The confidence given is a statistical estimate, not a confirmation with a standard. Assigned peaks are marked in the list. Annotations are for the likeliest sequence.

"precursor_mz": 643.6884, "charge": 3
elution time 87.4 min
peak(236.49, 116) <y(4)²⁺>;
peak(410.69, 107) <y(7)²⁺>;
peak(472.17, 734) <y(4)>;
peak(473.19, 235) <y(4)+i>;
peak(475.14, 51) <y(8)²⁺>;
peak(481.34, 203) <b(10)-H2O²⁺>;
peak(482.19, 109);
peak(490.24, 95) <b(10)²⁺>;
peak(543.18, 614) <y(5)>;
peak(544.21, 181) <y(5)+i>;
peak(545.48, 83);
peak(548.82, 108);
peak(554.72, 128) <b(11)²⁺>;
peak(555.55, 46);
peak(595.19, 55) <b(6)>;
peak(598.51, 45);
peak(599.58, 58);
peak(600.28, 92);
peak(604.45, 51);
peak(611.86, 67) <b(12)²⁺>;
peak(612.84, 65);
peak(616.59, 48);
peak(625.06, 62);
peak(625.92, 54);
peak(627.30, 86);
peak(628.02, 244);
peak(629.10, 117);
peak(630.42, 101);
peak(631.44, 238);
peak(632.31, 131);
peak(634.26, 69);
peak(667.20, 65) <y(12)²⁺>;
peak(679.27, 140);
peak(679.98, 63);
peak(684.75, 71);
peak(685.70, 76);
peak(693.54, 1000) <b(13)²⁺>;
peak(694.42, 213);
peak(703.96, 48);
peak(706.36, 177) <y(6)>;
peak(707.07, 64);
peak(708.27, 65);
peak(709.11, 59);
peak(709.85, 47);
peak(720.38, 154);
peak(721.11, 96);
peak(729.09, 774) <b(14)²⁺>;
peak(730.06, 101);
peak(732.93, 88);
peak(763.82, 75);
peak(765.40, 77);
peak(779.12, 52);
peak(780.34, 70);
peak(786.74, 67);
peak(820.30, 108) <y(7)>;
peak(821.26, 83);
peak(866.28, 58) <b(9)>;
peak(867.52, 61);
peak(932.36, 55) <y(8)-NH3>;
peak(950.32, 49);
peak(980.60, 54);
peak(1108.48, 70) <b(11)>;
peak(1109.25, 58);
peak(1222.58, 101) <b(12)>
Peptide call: LPN(deam)GLVIASLENYAPLSR as its M+1 isotope [strong]
Backbone bonds with an ion: 7 of 17
Residues the ladder does not order: L1-V6, I7-S9, P15-R18

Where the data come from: Digested with trypsin. The method of fragmentation was CID. Fragment m/z values are accurate only to about 0.5.